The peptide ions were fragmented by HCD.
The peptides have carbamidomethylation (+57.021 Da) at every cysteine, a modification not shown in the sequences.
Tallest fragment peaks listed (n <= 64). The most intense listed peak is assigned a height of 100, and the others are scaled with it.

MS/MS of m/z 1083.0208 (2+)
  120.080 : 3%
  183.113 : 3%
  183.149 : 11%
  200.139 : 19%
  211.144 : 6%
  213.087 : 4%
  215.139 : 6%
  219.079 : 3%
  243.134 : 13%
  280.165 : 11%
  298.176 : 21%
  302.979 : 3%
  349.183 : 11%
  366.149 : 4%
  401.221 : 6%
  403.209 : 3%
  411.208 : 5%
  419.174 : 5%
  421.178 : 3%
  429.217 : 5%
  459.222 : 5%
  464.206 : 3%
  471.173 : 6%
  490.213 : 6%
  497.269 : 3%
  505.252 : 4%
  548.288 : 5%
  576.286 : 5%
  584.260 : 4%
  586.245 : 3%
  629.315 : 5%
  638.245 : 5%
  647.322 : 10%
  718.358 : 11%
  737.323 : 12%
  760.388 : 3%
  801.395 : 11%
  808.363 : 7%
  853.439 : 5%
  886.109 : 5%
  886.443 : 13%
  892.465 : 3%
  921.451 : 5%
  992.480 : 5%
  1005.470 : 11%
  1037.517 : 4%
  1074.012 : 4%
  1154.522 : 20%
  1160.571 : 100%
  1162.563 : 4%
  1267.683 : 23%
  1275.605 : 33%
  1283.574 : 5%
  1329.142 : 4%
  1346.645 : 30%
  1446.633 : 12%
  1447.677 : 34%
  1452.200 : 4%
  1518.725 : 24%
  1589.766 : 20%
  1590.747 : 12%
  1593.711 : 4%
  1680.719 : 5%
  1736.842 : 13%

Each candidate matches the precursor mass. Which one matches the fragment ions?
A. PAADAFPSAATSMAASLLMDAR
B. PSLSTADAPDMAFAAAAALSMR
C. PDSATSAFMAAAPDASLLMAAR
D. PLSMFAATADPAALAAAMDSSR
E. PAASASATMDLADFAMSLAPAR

Candidate D, PLSMFAATADPAALAAAMDSSR. The counts of b and y ions that match are 1 for A, 2 for B, 1 for C, 20 for D and 0 for E.

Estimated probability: 0.99
Annotated peaks: 120.08 -> immonium F; 183.15 -> a2; 211.14 -> b2; 213.09 -> int(DP); 219.08 -> int(SM); 280.17 -> b3-H2O; 298.18 -> b3; 349.18 -> y3; 366.15 -> int(SMF); 401.22 -> a4; 411.21 -> b4-H2O; 429.22 -> b4; 464.21 -> y4; 548.29 -> a5; 576.29 -> b5; 629.32 -> b6-H2O; 647.32 -> b6; 718.36 -> b7; 737.32 -> y7; 801.40 -> b8-H2O; 808.36 -> y8; 921.45 -> y9; 992.48 -> y10; 1005.47 -> b10; 1074.01 -> prec-H2O 2+; 1160.57 -> y12; 1275.61 -> y13; 1346.65 -> y14; 1447.68 -> y15; 1518.73 -> y16; 1589.77 -> y17; 1736.84 -> y18